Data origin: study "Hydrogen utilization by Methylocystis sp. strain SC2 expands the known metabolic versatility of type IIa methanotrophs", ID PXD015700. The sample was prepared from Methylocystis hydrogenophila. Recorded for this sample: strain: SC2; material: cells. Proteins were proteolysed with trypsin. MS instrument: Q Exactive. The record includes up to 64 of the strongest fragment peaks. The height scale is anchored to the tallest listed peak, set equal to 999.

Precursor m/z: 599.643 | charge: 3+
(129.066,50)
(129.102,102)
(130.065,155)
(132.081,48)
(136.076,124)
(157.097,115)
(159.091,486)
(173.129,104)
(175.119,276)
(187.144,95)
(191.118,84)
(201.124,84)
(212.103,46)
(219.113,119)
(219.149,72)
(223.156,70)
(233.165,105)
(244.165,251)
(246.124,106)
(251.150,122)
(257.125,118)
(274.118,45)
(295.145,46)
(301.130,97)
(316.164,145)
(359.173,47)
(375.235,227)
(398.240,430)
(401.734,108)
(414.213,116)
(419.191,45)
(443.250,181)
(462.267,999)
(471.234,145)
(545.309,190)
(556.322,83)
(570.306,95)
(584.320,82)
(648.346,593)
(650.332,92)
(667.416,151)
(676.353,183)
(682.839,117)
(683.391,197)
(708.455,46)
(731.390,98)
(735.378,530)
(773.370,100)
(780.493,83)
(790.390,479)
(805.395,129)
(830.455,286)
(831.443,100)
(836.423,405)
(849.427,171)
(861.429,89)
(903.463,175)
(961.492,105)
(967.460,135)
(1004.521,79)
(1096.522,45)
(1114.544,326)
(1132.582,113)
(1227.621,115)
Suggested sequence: VGLYHLFMTSWSSIR, 99%
Mods: none
Molecular formula: C84H125N21O21S
Monoisotopic mass: 1795.9080 Da
Cleavages seen: 12 of 14
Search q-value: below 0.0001
Stretches of unproven order: L3-Y4, S13-I14
Peak assignments:
175.119 y1
375.235 y3
462.267 y4
648.346 y5
735.378 y6
836.423 y7
967.460 y8
1114.544 y9
1227.621 y10
682.839 y11(2+)
849.427 y14(2+)
157.097 b2
570.306 b5
683.391 b6
830.455 b7
961.492 b8
316.164 y5-NH3(2+)
1096.522 y9-H2O
129.102 a2
173.129 int(SI-CO)
201.124 int(SI)
223.156 int(HL-CO)
246.124 int(SW-CO)
251.150 int(HL)
274.118 int(SW)
301.130 int(YH)
414.213 int(LYH)
471.234 int(GLYH)
136.076 imm(Y)
159.091 imm(W)